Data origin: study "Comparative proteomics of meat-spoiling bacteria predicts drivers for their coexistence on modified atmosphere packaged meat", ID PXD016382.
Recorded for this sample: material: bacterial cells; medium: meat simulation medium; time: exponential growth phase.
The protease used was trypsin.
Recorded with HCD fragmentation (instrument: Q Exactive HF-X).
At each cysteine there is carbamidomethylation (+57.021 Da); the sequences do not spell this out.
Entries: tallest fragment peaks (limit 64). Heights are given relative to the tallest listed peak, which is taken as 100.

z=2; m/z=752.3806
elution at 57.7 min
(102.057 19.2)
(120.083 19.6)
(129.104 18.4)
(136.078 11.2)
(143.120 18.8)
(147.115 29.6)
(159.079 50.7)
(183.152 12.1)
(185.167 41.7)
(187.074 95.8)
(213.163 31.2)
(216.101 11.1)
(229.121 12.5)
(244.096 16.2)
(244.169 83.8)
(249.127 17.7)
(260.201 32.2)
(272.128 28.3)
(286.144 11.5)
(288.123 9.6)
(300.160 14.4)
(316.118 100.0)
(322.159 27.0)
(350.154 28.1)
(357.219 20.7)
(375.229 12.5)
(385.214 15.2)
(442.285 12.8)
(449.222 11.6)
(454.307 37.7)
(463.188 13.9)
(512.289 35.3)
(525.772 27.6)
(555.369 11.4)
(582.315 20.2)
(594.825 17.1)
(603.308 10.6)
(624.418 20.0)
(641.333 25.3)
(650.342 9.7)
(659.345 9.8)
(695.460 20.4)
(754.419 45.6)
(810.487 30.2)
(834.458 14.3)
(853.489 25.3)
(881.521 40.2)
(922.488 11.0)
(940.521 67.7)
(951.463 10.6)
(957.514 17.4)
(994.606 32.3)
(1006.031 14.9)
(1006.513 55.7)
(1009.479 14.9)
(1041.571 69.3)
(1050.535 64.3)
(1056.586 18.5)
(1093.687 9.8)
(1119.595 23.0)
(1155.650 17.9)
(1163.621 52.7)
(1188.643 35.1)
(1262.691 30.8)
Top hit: DAEFTSVLEHDLK
Chance of being right: 99%
PTMs: none | Molecular formula: C66H102N16O24 | Calculated monoisotopic mass: 1502.7253 Da | Matched intensity: 49% | Bonds covered: 11 of 12 | Protein: NADH oxidase (CKN69_08080, A0A7Z8G4T1) | Protein's organism: Carnobacterium divergens | Specificity: one end was not made by the enzyme
Fragment assignments: 102.057: E immonium; 120.083: F immonium; 129.104: y(1)-H2O; 147.115: y(1); 159.079: a(2); 185.167: internal VL-CO; 187.074: b(2); 213.163: internal VL; 229.121: internal DL; 249.127: internal FT; 260.201: y(2); 288.123: a(3); 316.118: b(3); 357.219: y(3)-H2O; 375.229: y(3); 463.188: b(4); 512.289: y(4); 594.825: y(10)^2+; 641.333: y(5); 650.342: y(11)-H2O^2+; 659.345: y(11)^2+; 754.419: y(6); 853.489: y(7); 940.521: y(8); 1041.571: y(9); 1188.643: y(10)